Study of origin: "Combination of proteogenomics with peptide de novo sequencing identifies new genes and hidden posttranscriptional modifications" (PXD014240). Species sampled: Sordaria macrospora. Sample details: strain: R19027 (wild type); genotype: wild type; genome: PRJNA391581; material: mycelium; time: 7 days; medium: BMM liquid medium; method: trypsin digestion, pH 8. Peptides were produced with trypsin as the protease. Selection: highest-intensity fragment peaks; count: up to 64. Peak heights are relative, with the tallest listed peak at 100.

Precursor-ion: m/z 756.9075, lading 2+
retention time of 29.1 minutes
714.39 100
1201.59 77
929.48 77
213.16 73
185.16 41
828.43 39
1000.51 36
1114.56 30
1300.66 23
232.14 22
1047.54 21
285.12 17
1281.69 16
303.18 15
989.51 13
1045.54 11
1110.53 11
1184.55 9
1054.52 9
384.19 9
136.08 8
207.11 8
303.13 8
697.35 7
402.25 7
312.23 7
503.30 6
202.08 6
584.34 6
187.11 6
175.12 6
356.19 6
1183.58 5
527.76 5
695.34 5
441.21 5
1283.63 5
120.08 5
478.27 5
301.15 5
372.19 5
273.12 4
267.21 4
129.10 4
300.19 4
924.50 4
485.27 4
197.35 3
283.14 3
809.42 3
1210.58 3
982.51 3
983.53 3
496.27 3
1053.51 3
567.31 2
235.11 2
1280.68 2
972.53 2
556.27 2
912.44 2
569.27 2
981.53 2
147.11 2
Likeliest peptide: VLVSNATNPNTVAGR
Conf.: firm, 99%
Precursor error: -3.4 ppm; Protein match: Uncharacterized protein (SMACR_03133, A0A8S9A2A4); Residues: 274-288; Order not fixed by the main ion series: V1-L2, P9-N10
Ions assigned: 175.12 = y1; 185.16 = a2; 187.11 = internal VS; 202.08 = internal SN; 213.16 = b2; 232.14 = y2; 273.12 = internal SNA; 283.14 = internal VSN-18; 300.19 = internal LVS; 301.15 = internal VSN; 303.18 = y3; 312.23 = b3; 372.19 = internal VSNA; 384.19 = internal ATNP; 402.25 = y4; 496.27 = b5-17; 503.30 = y5; 567.31 = b6-17; 584.34 = b6; 697.35 = y7-17; 714.39 = y7; 828.43 = y8; 912.44 = y9-17; 929.48 = y9; 982.51 = y10-18; 1000.51 = y10; 1114.56 = y11; 1183.58 = y12-18; 1184.55 = y12-17; 1201.59 = y12; 1281.69 = b13; 1283.63 = y13-17; 1300.66 = y13